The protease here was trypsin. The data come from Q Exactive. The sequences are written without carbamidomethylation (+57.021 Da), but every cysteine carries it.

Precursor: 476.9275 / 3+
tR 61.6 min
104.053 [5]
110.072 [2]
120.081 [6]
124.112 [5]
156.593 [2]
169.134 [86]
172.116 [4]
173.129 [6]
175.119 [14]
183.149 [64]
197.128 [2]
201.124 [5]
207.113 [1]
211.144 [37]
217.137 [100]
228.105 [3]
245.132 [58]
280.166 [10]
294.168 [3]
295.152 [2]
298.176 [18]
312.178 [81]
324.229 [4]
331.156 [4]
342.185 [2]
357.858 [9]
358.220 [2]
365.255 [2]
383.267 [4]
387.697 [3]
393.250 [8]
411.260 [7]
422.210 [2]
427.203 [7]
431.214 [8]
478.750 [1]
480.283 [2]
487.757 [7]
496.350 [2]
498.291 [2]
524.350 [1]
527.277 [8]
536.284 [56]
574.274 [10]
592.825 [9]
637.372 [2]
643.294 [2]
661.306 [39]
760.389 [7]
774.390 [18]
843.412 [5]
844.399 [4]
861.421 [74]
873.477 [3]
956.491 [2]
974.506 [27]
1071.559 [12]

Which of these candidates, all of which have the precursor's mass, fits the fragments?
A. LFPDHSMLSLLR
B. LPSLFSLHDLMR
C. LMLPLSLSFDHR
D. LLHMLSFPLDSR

The answer is C. Matches (b and y ions) = 4 for A, 4 for B, 18 for C and 2 for D.

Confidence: confident, 99%
Fragment ions: [(175.119, "y1"), (312.178, "y2"), (156.593, "y2^2"), (427.203, "y3"), (574.274, "y4"), (661.306, "y5"), (331.156, "y5^2"), (774.390, "y6"), (387.697, "y6^2"), (861.421, "y7"), (431.214, "y7^2"), (974.506, "y8"), (487.757, "y8^2"), (1071.559, "y9"), (536.284, "y9^2"), (357.858, "y9^3"), (592.825, "y10^2"), (245.132, "b2"), (358.220, "b3"), (294.168, "y2-18"), (295.152, "y2-17"), (643.294, "y5-18"), (843.412, "y7-18"), (844.399, "y7-17"), (422.210, "y7-18^2"), (956.491, "y8-18"), (478.750, "y8-18^2"), (527.277, "y9-18^2"), (637.372, "b6-18"), (217.137, "a2"), (173.129, "internal LS-28"), (183.149, "internal LP-28"), (201.124, "internal LS"), (211.144, "internal LP"), (280.166, "internal PLS-18"), (298.176, "internal PLS"), (324.229, "internal LPL"), (342.185, "internal MLP"), (411.260, "internal LPLS"), (498.291, "internal PLSLS"), (104.053, "imm(M)"), (110.072, "imm(H)"), (120.081, "imm(F)")]